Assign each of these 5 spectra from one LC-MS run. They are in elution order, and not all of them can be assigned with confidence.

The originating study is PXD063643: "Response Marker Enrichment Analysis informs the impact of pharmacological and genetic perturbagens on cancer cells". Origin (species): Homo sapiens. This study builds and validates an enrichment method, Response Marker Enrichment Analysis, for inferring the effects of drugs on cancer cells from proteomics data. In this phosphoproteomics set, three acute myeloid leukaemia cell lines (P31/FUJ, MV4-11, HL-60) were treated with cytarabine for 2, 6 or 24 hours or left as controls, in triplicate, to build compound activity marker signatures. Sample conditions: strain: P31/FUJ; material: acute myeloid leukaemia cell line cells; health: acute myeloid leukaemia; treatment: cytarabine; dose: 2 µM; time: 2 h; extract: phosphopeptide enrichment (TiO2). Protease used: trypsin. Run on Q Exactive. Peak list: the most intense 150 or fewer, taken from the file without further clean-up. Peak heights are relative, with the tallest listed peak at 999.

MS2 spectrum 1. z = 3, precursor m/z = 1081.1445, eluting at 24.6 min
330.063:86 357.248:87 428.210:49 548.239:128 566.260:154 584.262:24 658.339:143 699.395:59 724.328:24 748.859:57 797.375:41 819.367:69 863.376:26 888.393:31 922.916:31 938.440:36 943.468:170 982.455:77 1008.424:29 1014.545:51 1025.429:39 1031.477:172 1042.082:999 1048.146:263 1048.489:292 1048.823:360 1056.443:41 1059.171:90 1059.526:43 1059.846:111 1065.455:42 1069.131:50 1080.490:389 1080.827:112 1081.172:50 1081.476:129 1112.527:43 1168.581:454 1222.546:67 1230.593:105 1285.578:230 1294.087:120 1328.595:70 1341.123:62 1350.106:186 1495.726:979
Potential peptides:
  EANLQQNEEKNHSDSSTSESEVSSVS(+79.97)PLK at M+1	0.55
  EANLQQNEEKNHSDSSTSESEVS(+79.97)SVSPLK at M+1	0.20
  EANLQQNEEKNHSDSSTSESEVSS(+79.97)VSPLK at M+1	0.15
The peaks do not settle the modification site.
Assigned peaks, assuming the first:
  1048.82 prec-H3PO4 3+ 2nd isotope
  1048.49 prec-H3PO4 3+ isotope
  1048.15 prec-H3PO4 3+
  1350.11 b25-H2O 2+
  1294.09 y24-H3PO4 2+
  357.25 y3
  1328.60 y12
  819.37 b14 2+
  1222.55 b22 2+
  699.40 y7-H3PO4
  1014.55 y10-H3PO4
  428.21 b4
  1112.53 y10
  797.38 y7
  1056.44 b9
  922.92 y18-H3PO4 2+
  584.26 b10-NH3 2+

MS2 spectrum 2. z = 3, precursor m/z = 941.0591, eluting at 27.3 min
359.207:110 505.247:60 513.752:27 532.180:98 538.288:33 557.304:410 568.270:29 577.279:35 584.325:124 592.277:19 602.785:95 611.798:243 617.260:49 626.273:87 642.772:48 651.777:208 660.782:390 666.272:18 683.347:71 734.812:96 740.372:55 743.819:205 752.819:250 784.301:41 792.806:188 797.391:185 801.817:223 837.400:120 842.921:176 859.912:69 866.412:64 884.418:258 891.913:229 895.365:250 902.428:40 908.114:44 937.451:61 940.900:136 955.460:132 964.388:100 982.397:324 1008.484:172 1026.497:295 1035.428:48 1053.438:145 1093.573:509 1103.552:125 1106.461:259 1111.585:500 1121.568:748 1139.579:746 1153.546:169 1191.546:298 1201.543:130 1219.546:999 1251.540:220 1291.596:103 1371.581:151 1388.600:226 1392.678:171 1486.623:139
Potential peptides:
  ATASPRPS(+79.97)SGNIPSS(+79.97)PTASGGGS(+79.97)PTSPR	0.70
  ATAS(+79.97)PRPSSGNIPS(+79.97)SPTASGGGS(+79.97)PTSPR	0.10
The peaks do not settle the modification site.
Assigned peaks, assuming the first:
  1219.55 b12
  1121.57 b12-H3PO4
  557.30 y5
  660.78 y14-H3PO4 2+
  982.40 y10
  1191.55 a12
  1106.46 b11
  884.42 y10-H3PO4
  752.82 y16-H3PO4 2+
  895.37 y9
  801.82 y16 2+
  1251.54 y13
  792.81 y16-H2O 2+
  797.39 y9-H3PO4
  1008.48 b11-H3PO4
  1153.55 y13-H3PO4
  1053.44 y11
  955.46 y11-H3PO4
  1201.54 b12-H2O
  584.33 b6
  359.21 y3
  964.39 y10-H2O
  626.27 y13 2+
  683.35 y7-H3PO4
  740.37 y8-H3PO4
  617.26 y13-H2O 2+
  1035.43 y11-H2O
  577.28 y13-H3PO4 2+

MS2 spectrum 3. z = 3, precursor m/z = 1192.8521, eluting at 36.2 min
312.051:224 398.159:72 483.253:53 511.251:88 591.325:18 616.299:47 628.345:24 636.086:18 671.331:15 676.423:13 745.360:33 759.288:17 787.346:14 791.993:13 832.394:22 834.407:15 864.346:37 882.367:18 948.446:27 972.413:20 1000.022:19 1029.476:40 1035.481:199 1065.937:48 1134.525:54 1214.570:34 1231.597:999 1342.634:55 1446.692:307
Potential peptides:
  PNEGIPHSS(+79.97)QTQEQDC(+57.02)LQSQPVSNNEEMAIK at M+1	0.60
  PNEGIPHSSQT(+79.97)QEQDC(+57.02)LQSQPVSNNEEMAIK at M+1	0.15
  PNEGIPHS(+79.97)SQTQEQDC(+57.02)LQSQPVSNNEEMAIK at M+1	0.05
The peaks do not settle the modification site.
Assigned peaks, assuming the first:
  1231.60 y11
  1446.69 y13
  1035.48 y9
  511.25 b5
  398.16 b4
  1342.63 y12-NH3
  1134.53 y10
  483.25 a5
  616.30 y11 2+
  1029.48 b10-H3PO4
  1214.57 y11-NH3
  745.36 b7
  948.45 y8
  832.39 b8
  591.33 y5
  834.41 y7
  671.33 y12-H2O 2+

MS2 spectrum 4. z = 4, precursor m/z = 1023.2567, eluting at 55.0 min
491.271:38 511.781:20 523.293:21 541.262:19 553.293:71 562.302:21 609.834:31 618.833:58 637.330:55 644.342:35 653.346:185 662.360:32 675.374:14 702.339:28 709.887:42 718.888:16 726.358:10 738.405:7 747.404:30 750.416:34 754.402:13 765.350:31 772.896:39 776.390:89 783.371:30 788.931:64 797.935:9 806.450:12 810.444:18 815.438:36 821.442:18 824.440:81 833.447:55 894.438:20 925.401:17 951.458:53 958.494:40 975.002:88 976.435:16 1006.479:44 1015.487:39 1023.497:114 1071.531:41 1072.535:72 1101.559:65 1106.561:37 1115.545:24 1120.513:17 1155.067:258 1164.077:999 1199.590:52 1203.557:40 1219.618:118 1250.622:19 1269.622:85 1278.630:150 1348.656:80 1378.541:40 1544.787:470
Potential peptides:
  SPPVQPHT(+79.97)PVTISLGTAPSLQNNQPVEFNHAINYVNK at M+1	0.55
  S(+79.97)PPVQPHTPVTISLGTAPSLQNNQPVEFNHAINYVNK at M+1	0.25
  SPPVQPHTPVTISLGTAPS(+79.97)LQNN(+0.98)QPVEFNHAINYVNK	0.05
Assigned peaks, assuming the first:
  1544.79 y13
  1155.07 y20-NH3 2+
  1219.62 y10
  1269.62 y23-NH3 2+
  1348.66 y11
  1072.54 y9
  618.83 b12-H3PO4 2+
  637.33 y5
  833.45 b17-H3PO4 2+
  1006.48 y17-NH3 2+
  1071.53 y18 2+
  958.49 y8
  1203.56 b11-H2O
  772.90 y13 2+
  491.27 b5-H2O
  1106.56 y19-NH3 2+
  750.42 y6
  662.36 b13-H3PO4 2+
  747.40 b15-H3PO4 2+
  702.34 b13-H2O 2+
  523.29 y4
  562.30 b11-H3PO4 2+
  511.78 b10-H3PO4 2+
  821.44 y7
  1120.51 b10
  718.89 b14-H3PO4 2+
  726.36 b7-NH3
  797.94 b16-H3PO4 2+

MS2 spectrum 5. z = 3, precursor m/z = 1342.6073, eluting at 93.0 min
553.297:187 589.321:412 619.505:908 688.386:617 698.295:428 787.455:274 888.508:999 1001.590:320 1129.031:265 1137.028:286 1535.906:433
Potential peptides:
  LNT(+79.97)LEPLEDQDLPMNELDESEEEEMITVVLEEAK at M+1	0.35
  LNTLEPLEDQDLPMNELDES(+79.97)EEEEMITVVLEEAK at M+1	0.15
  LNT(+79.97)LEPLEDQDLPMN(+0.98)ELDESEEEEMITVVLEEAK	0.05
Assigned peaks, assuming the first:
  888.51 y8
  688.39 y6
  589.32 y5
  1001.59 y9
  787.46 y7
  553.30 b5-H3PO4